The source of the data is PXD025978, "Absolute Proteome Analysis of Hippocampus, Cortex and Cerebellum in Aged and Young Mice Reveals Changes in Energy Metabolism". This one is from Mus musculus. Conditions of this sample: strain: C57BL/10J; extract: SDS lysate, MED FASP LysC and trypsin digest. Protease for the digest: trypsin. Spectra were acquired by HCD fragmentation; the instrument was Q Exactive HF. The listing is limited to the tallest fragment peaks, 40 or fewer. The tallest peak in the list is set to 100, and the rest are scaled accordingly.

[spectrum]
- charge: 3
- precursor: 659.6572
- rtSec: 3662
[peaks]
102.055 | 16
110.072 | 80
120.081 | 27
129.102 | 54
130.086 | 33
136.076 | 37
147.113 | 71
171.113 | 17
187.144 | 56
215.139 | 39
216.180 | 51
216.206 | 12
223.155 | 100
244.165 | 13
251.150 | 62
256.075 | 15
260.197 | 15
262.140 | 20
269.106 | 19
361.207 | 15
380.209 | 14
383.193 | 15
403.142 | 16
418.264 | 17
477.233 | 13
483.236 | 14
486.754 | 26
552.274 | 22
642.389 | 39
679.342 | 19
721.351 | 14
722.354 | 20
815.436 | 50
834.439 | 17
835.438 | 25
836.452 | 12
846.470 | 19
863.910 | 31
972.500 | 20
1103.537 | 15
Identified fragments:
- y(1), 147.11
- y(2), 262.14
- y(3), 361.21
- y(7), 846.47
- y(15)++, 863.91
- b(2), 251.15
- y(1)-H2O, 129.10
- y(1)-NH3, 130.09
- b(3)-H2O, 380.21
- a(2), 223.16
- int LT-CO, 187.14
- int LT, 215.14
- E immonium, 102.06
- H immonium, 110.07
- F immonium, 120.08
Best hit: HIFSDDSSELTIRN(deam)VDK
How sure: probable, 90%
PTMs: deamidation on N14
Molecular formula: C84H133N23O32
Calculated monoisotopic mass: 1975.9487 Da
Bonds covered: 5 of 16
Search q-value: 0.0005
From protein: Neural cell adhesion molecule 1 (Ncam1, P13595)
Location: 264-280
Species: Mus musculus